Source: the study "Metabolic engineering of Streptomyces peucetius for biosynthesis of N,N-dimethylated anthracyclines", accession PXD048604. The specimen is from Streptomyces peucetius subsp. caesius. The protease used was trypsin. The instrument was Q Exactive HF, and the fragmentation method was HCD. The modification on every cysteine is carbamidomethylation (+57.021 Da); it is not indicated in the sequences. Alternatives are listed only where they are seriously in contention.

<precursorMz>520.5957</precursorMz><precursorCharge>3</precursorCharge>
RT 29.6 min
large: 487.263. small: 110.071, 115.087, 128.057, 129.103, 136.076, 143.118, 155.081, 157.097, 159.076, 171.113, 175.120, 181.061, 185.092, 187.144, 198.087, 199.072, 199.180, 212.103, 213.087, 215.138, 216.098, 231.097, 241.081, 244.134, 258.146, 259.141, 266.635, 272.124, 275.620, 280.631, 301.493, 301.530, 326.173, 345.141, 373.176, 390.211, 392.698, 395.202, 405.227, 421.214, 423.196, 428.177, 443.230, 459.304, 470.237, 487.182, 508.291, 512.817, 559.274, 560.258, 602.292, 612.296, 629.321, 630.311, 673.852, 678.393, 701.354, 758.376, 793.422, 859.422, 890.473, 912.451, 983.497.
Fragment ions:
175.120,y1
390.211,y3
487.263,y4
244.134,y4^2+
602.292,y5
758.376,y7
216.098,b2
345.141,b3
559.274,b5
630.311,b6
701.354,b7
859.422,b9
259.141,y2-17
470.237,y4-17
421.214,y8-18^2+
912.451,y9-18
983.497,y10-18
198.087,b2-18
199.072,b2-17
428.177,b4-18
612.296,b6-18
129.103,int GV-28
157.097,int GV
159.076,int TG
185.092,int DP-28
187.144,int TL-28
212.103,int PN
213.087,int DP
215.138,int TL
231.097,int ET
258.146,int TGV
272.124,int GVD
373.176,int TGVD
Possible peptides:
  SQETLAATGVDPNTR 0.99
Molecular formula: C63H106N20O26
Theoretical neutral mass: 1558.7587 Da
Precursor mass error: +4.2 ppm
Intensity explained: 72%
Bonds covered: 11 of 14
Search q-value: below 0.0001
Species: Streptomyces peucetius
Stretches of unproven order: S1-Q2, T4-L5, N13-T14